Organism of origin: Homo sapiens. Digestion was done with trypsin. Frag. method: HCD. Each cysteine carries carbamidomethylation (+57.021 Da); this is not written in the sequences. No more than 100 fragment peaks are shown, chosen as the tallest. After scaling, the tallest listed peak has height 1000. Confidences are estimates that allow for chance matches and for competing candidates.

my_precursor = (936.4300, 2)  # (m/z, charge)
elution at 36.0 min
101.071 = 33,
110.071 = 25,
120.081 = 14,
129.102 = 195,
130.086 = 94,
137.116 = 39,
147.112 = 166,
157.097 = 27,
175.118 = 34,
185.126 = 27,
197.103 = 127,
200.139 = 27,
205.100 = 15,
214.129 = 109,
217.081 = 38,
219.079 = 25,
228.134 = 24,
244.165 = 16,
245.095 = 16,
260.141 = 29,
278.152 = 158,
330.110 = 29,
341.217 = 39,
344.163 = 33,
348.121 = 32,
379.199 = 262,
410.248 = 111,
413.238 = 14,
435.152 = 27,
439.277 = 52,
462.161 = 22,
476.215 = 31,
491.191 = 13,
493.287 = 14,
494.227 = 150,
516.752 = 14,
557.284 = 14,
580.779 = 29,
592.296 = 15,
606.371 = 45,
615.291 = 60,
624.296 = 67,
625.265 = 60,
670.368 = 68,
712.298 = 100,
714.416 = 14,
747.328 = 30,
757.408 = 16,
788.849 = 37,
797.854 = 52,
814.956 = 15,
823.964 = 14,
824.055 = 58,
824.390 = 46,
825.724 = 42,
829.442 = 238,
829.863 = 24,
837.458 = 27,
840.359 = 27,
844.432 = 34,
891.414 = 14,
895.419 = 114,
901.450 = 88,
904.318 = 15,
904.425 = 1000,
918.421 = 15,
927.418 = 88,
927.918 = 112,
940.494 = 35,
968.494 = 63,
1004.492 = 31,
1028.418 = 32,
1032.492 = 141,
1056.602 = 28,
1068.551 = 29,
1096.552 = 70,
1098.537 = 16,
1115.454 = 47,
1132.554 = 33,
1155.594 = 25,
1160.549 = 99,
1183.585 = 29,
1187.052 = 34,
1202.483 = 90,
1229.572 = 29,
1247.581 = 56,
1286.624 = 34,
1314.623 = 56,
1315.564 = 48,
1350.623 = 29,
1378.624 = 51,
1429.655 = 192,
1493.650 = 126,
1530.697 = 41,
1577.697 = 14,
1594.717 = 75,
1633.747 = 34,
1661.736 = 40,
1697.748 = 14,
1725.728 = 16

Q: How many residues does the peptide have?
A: The peptide has 17 residues.

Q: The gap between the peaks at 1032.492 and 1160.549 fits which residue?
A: For a gap of 128.057, the match is glutamine (Q), with residue mass 128.059.

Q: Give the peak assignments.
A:
ion	m/z
y1	147.11
y2	278.15
y3	379.20
y4	494.23
y5	625.27
y6	712.30
y7	840.36
y9	1028.42
y10	1115.45
y11	1202.48
y12	1315.56
y15(2+)	829.86
b2	214.13
b5	557.28
b6	670.37
b8	844.43
b9	901.45
b10	1032.49
b10(2+)	516.75
b11	1160.55
b11(2+)	580.78
b12	1247.58
b12(2+)	624.30
b13	1378.62
b14	1493.65
b14(2+)	747.33
b15(2+)	797.85
b16	1725.73
y1-H2O	129.10
y1-NH3	130.09
y2-H2O	260.14
y4-H2O	476.22
y15-CH4SO	1594.72
b2-NH3	197.10
b5-CH4SO	493.29
b6-CH4SO	606.37
b9-CH4SO	837.46
b10-CH4SO	968.49
b11-CH4SO	1096.55
b12-CH4SO	1183.59
b12-H2O	1229.57
b12-H2O(2+)	615.29
b13-CH4SO	1314.62
b14-CH4SO	1429.66
b15-CH4SO	1530.70
b15-H2O(2+)	788.85
b16-CH4SO	1661.74
a10	1004.49
a11	1132.55
a13	1350.62
a16	1697.75
precursor-CH4SO(2+)	904.43
precursor-H2O(2+)	927.42
precursor-NH3(2+)	927.92
int. DT	217.08
int. SM	219.08
int. PM(ox)	245.10
int. MDT-H2O	330.11
int. PM(ox)V	344.16
int. MDT	348.12
int. SMDT	435.15
int. QSMD	462.16
Imm-Q	101.07

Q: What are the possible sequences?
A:
* GRPM(ox)VISSGMQSMDTMK (prob. 98%)

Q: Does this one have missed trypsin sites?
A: Missed sites: 0.

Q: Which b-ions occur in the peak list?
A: b2, b5, b6, b8, b9, b10, b11, b12, b13, b14, b15 and b16.

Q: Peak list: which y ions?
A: y1, y2, y3, y4, y5, y6, y7, y9, y10, y11, y12 and y15.